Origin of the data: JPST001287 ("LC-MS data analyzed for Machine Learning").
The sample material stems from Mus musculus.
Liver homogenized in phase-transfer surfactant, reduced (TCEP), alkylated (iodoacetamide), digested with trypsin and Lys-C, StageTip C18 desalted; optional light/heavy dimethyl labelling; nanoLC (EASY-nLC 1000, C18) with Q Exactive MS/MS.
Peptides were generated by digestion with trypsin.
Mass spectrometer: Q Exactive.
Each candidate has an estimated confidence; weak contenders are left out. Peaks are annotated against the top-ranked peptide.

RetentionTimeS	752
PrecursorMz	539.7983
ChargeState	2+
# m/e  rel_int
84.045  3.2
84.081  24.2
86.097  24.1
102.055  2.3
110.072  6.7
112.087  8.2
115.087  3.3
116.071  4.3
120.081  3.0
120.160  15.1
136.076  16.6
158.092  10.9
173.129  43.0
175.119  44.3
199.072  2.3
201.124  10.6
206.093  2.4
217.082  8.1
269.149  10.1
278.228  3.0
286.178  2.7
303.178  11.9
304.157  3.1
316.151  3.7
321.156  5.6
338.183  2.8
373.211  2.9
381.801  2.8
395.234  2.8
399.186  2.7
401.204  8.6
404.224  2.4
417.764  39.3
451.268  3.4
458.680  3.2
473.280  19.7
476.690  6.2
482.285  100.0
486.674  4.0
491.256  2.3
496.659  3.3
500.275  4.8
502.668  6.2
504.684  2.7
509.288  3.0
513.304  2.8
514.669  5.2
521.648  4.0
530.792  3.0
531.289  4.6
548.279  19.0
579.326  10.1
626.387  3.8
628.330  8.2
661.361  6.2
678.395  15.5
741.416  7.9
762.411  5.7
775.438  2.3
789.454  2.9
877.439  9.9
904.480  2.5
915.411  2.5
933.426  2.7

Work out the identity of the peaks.
175.119: y1, 338.183: y2, 451.268: y3, 579.326: y4, 678.395: y5, 417.764: y6^2, 482.285: y7^2, 401.204: b3, 500.275: b4, 628.330: b5, 741.416: b6, 904.480: b7, 158.092: y1-17, 321.156: y2-17, 473.280: y7-18^2, 217.082: a2, 373.211: a3, 530.792: prec-18^2, 531.289: prec-17^2, 286.178: int EK(me2), 513.304: int EK(me2)VQ, 84.045: imm E-18, 86.097: imm L/I, 102.055: imm E, 112.087: imm R-17, 136.076: imm Y

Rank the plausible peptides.
  DEK(me2)VQLYR - 0.90